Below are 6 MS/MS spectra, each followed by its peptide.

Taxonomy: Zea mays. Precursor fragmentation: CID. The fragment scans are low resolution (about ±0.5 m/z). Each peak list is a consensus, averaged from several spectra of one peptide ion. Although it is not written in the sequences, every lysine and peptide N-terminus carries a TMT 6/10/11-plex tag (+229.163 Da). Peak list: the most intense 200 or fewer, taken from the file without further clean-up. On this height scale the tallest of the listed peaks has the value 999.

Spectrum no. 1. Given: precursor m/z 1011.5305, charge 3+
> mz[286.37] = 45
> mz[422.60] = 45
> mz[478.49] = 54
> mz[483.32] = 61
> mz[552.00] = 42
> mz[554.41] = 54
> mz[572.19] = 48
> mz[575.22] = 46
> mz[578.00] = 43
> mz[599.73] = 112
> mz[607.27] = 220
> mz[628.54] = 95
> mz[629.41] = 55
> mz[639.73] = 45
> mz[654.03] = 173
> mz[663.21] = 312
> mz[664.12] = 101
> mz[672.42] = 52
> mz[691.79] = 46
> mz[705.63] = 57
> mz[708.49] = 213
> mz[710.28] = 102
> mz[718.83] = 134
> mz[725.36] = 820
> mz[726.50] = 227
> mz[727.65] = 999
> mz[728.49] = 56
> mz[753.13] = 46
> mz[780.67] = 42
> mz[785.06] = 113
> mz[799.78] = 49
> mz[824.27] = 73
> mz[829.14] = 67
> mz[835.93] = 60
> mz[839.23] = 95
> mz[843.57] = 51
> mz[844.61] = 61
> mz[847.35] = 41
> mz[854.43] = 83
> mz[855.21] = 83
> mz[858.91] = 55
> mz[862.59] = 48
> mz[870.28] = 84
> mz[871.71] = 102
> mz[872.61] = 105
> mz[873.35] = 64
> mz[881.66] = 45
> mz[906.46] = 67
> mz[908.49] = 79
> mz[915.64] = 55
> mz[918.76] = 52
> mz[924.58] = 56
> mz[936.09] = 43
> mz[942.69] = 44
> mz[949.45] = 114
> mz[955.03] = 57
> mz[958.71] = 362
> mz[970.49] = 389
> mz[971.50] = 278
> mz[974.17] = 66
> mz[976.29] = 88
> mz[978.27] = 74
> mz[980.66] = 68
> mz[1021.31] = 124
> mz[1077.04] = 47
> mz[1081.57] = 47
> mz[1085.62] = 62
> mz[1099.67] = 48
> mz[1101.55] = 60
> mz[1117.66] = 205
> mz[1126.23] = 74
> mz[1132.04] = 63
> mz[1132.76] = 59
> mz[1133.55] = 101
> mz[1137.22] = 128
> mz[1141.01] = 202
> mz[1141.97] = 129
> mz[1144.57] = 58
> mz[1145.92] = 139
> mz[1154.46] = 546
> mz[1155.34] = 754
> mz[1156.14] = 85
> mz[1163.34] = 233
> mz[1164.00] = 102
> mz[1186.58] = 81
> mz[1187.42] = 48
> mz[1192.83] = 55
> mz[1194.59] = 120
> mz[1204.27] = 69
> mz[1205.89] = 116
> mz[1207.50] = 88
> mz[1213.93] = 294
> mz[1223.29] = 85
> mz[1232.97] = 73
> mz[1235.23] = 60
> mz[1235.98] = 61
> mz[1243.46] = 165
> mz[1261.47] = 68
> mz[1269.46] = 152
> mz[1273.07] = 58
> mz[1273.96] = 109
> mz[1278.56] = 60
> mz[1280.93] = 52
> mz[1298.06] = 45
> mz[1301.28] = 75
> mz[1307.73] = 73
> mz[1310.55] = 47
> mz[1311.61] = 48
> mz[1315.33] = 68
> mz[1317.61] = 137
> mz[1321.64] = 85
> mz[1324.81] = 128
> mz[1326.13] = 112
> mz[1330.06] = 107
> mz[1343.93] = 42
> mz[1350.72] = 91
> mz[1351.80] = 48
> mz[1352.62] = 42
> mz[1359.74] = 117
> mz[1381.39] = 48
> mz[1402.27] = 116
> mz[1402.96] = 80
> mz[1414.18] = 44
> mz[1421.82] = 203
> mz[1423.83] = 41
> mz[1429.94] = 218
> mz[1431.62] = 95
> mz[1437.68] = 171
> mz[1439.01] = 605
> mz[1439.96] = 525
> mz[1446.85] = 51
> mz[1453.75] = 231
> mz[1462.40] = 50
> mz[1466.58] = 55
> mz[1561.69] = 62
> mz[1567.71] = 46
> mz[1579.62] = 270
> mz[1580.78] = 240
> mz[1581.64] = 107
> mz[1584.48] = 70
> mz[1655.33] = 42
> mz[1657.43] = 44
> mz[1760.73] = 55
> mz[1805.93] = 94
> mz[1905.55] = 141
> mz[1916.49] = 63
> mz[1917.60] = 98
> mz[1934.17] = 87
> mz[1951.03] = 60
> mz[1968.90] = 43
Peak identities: 725.36 -> y7, 1324.81 -> y10, 663.21 -> y10++, 1453.75 -> y11, 727.65 -> y11++, 785.06 -> y12++, 958.71 -> y15++, 1081.57 -> y17++, 1163.34 -> y18++, 1213.93 -> y19++, 607.27 -> b3, 970.49 -> b6, 1117.66 -> b7, 1317.61 -> b9, 1579.62 -> b11, 855.21 -> b12++, 1951.03 -> b14, 976.29 -> b14++, 1154.46 -> b15++, 1330.06 -> b19++, 1429.94 -> b21++, 1307.73 -> y10-NH3, 949.45 -> y15-H2O++, 1186.58 -> b8-H2O, 1194.59 -> b16-NH3++ or b16-H2O++, 726.50 -> y7 iso1, 971.50 -> b6 iso1, 1187.42 -> b8-H2O iso1, 1580.78 -> b11 iso1
Call: TFETYVFSLFDENQKPGPVAER
Certainty: firm, 99%
Chemical formula: C134[13C]8H212N30[15N]2O41
Calculated mass: 3031.5697 Da

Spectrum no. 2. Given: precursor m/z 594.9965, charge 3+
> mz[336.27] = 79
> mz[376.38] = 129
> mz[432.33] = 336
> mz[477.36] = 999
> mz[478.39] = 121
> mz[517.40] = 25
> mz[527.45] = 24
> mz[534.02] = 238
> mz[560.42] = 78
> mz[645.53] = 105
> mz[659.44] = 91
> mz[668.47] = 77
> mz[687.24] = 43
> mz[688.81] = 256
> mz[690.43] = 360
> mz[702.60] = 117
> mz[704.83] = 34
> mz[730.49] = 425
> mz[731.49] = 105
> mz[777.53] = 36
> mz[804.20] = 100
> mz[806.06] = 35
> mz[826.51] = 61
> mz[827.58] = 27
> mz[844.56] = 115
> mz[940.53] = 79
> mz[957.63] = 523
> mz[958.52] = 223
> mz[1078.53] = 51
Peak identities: 376.38 -> y1, 477.36 -> y2, 826.51 -> y5, 940.53 -> y6, 527.45 -> y7++, 432.33 -> b2, 560.42 -> b3, 730.49 -> b5, 957.63 -> b7, 478.39 -> y2 iso1, 731.49 -> b5 iso1, 827.58 -> y5 iso1, 958.52 -> b7 iso1
Call: SDQGLINHPDTK
Certainty: firm, 99%
Chemical formula: C71[13C]8H129N19[15N]2O25
Calculated mass: 1781.9678 Da

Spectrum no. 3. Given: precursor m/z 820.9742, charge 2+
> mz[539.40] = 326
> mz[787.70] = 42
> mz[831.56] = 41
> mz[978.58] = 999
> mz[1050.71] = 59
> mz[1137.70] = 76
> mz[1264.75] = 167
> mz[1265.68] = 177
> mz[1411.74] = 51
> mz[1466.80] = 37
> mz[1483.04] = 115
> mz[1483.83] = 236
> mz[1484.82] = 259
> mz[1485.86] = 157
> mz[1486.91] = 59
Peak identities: 539.40 -> y2, 978.58 -> y7, 1264.75 -> y11, 831.56 -> b7, 1265.68 -> b11
Call: FGASAPAGTIYK
Certainty: good, 90%
Chemical formula: C71[13C]8H123N15[15N]2O20
Calculated mass: 1639.9339 Da

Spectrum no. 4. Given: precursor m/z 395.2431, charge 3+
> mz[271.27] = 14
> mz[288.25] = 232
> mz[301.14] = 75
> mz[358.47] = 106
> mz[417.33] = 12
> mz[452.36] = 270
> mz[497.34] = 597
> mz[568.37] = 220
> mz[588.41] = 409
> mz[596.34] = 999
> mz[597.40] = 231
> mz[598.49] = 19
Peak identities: 288.25 -> y2, 588.41 -> y4, 497.34 -> b3, 596.34 -> b4, 358.47 -> b5-H2O++, 597.40 -> b4 iso1
Call: LPGVHYIR
Certainty: good, 90%
Chemical formula: C53[13C]4H91N14[15N]O12
Calculated mass: 1182.7076 Da

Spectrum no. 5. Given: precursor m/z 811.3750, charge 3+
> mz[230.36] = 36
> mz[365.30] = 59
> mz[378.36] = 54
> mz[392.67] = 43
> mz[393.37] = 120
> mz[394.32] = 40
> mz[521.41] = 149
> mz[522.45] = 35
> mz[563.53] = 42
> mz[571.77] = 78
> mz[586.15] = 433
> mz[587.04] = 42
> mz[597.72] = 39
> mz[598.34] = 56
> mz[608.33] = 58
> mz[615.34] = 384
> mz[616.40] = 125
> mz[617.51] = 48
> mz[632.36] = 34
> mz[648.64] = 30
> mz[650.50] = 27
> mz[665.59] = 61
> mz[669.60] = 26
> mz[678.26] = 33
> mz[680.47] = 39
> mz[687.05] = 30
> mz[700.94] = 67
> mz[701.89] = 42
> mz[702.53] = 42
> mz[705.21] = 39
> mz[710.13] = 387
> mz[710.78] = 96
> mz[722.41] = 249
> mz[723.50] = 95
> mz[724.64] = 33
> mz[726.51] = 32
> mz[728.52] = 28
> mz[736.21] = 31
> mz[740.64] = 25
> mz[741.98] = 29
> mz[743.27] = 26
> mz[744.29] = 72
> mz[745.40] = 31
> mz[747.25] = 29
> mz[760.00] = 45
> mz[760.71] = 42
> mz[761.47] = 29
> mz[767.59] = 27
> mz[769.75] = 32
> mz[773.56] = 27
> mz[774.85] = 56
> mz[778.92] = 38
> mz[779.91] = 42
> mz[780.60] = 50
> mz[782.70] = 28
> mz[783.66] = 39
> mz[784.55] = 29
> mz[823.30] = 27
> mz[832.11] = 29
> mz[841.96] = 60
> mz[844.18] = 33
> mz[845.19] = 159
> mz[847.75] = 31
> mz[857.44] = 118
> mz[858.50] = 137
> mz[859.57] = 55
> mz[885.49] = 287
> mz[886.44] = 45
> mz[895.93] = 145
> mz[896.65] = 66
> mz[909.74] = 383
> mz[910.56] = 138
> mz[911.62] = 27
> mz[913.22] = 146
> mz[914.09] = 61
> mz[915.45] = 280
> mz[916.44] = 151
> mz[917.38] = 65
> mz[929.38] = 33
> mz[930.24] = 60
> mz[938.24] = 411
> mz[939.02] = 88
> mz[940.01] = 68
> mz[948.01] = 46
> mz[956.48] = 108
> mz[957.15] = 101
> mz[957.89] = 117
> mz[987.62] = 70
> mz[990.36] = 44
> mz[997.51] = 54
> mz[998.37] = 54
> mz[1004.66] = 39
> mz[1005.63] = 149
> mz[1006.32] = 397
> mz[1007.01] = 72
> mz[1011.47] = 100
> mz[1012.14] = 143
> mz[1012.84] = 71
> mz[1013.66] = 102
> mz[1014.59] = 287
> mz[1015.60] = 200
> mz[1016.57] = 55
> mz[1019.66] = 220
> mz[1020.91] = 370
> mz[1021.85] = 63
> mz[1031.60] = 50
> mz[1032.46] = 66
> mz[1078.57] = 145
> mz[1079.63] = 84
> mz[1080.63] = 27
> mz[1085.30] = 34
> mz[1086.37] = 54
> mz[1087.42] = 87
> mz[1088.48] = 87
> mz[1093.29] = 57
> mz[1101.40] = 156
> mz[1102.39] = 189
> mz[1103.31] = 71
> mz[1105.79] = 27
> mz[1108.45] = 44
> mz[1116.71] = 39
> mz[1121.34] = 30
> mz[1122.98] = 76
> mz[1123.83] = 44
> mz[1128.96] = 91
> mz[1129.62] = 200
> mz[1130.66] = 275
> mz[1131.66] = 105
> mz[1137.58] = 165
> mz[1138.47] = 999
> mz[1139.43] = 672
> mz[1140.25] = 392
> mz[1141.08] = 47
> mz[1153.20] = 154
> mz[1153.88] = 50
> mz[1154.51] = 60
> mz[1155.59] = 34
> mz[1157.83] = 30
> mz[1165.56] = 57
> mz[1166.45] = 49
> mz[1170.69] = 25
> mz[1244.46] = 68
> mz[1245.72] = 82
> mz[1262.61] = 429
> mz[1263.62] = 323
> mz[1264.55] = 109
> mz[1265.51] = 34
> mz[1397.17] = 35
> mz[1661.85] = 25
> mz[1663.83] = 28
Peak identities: 615.34 -> y5, 744.29 -> y6, 858.50 -> y8, 915.45 -> y9, 1078.57 -> y10, 1165.56 -> y11, 1262.61 -> y12, 710.13 -> y13++, 913.22 -> y17++, 956.48 -> y18++, 1020.91 -> y19++, 393.37 -> b1, 521.41 -> b2, 608.33 -> b3, 722.41 -> b5, 885.49 -> b6, 1014.59 -> b7, 1170.69 -> b8, 586.15 -> b8++, 845.19 -> b14++, 909.74 -> b15++, 938.24 -> b16++, 1019.66 -> b17++, 1101.40 -> b18++, 1129.62 -> b19++, 598.34 -> y5-NH3, 997.51 -> b7-NH3, 365.30 -> a1, 857.44 -> a6, 394.32 -> b1 iso1, 522.45 -> b2 iso1, 616.40 -> y5 iso1, 723.50 -> b5 iso1, 745.40 -> y6 iso1, 859.57 -> y8 iso1, 886.44 -> b6 iso1, 916.44 -> y9 iso1, 1015.60 -> b7 iso1, 1079.63 -> y10 iso1, 1166.45 -> y11 iso1, 1263.62 -> y12 iso1
Call: YQSGGYERPSYGGGEGYYGR
Certainty: firm, 99%
Chemical formula: C105[13C]4H151N28[15N]O35
Calculated mass: 2431.1032 Da

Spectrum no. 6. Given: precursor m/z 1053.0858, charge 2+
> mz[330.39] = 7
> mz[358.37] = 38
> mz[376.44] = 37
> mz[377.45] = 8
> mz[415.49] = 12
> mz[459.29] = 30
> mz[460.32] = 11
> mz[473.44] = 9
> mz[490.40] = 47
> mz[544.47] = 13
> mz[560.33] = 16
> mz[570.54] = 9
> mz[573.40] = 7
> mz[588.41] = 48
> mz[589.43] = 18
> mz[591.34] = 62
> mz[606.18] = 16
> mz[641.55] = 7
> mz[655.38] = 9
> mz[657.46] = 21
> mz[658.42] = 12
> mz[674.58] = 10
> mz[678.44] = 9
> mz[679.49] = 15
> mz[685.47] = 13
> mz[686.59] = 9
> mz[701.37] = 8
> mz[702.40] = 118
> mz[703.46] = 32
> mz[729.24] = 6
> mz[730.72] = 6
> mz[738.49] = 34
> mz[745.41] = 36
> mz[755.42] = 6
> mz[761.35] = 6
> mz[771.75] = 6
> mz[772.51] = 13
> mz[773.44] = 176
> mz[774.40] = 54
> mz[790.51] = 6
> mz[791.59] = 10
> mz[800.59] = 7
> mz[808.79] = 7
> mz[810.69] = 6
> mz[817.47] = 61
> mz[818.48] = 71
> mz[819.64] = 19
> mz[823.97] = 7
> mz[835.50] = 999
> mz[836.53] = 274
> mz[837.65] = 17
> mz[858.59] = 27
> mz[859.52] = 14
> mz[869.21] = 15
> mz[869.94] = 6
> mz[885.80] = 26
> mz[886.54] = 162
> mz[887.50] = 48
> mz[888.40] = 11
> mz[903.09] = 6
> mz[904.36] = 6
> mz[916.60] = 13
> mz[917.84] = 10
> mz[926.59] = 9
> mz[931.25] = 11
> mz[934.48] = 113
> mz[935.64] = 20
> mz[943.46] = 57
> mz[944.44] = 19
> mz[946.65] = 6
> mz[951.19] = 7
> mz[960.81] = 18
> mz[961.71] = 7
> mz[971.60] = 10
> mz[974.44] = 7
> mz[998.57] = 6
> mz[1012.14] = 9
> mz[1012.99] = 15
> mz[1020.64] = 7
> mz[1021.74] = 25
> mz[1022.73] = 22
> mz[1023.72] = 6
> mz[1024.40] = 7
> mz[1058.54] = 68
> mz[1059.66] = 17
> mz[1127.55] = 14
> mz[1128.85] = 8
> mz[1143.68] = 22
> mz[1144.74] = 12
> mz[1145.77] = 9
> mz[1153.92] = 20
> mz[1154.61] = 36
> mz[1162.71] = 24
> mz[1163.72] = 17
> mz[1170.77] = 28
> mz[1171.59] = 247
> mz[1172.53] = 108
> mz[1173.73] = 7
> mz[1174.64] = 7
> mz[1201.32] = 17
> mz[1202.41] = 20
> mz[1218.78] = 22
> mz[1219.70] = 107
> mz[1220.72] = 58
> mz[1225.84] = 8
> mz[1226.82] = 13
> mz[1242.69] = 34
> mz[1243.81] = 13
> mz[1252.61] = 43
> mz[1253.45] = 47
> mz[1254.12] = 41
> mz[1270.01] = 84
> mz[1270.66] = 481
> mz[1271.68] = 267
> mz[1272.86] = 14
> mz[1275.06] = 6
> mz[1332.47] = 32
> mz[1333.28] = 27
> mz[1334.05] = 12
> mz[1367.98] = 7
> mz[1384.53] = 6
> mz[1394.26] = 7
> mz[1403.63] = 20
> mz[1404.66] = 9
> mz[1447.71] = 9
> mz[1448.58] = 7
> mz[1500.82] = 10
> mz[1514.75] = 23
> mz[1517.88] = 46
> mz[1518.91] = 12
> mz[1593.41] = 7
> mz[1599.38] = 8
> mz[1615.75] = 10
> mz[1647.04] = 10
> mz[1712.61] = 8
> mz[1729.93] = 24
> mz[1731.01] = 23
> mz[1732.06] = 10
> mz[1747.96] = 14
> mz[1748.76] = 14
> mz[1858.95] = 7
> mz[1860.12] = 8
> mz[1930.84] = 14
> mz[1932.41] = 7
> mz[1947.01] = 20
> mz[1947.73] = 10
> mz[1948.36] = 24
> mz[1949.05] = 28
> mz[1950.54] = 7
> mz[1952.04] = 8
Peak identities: 376.44 -> y1, 490.40 -> y2, 591.34 -> y3, 738.49 -> y4, 835.50 -> y5, 934.48 -> y6, 1162.71 -> y8, 1219.70 -> y9, 1517.88 -> y12, 459.29 -> b2, 588.41 -> b3, 702.40 -> b4, 773.44 -> b5, 886.54 -> b6, 943.46 -> b7, 1058.54 -> b8, 1171.59 -> b9, 1270.66 -> b10, 1514.75 -> b12, 817.47 -> y5-H2O, 818.48 -> y5-NH3, 1154.61 -> b9-NH3, 1252.61 -> b10-H2O, 745.41 -> a5, 858.59 -> a6, 1143.68 -> a9, 1242.69 -> a10, 377.45 -> y1 iso1, 460.32 -> b2 iso1, 589.43 -> b3 iso1, 703.46 -> b4 iso1, 774.40 -> b5 iso1, 819.64 -> y5-NH3 iso1, 836.53 -> y5 iso1, 887.50 -> b6 iso1, 935.64 -> y6 iso1, 944.44 -> b7 iso1, 1059.66 -> b8 iso1, 1163.72 -> y8 iso1, 1172.53 -> b9 iso1, 1220.72 -> y9 iso1, 1271.68 -> b10 iso1, 1518.91 -> y12 iso1
Call: QTENALGDLVPFTNK
Certainty: firm, 99%
Chemical formula: C88[13C]8H155N21[15N]2O29
Calculated mass: 2104.1570 Da